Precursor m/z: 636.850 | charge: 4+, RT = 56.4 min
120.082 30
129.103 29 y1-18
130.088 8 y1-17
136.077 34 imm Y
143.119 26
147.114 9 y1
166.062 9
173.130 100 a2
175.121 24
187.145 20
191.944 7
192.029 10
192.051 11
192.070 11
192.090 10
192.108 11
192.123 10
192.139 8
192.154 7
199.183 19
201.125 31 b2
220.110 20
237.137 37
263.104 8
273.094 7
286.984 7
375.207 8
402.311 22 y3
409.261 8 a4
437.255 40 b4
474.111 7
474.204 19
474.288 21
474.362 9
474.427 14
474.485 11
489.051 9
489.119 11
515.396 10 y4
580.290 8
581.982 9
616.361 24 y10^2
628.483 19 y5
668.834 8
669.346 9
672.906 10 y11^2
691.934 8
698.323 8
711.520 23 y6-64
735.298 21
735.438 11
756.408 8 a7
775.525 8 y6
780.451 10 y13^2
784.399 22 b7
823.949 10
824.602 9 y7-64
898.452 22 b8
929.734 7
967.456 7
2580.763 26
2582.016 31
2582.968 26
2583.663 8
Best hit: SIVHPSYNSNTLNNDIM(ox)LIK(me)LK
Chance of being right: 90%
Chemical formula: C112H186N30O35S
Intensity explained: 43%
Bonds covered: 12 of 21
Taxon: Bos taurus
Observed mass: 2543.371 Da
Stretches of unproven order: S1-I2, V3-H4, P5-Y7, N10-T11, N13-I16, K20-L21

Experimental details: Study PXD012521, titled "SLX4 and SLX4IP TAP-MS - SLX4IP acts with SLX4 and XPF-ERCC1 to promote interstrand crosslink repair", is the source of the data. The sample derives from Homo sapiens. Peptides were generated by digestion with trypsin. The instrument in this experiment was Q Exactive; ions were fragmented by HCD.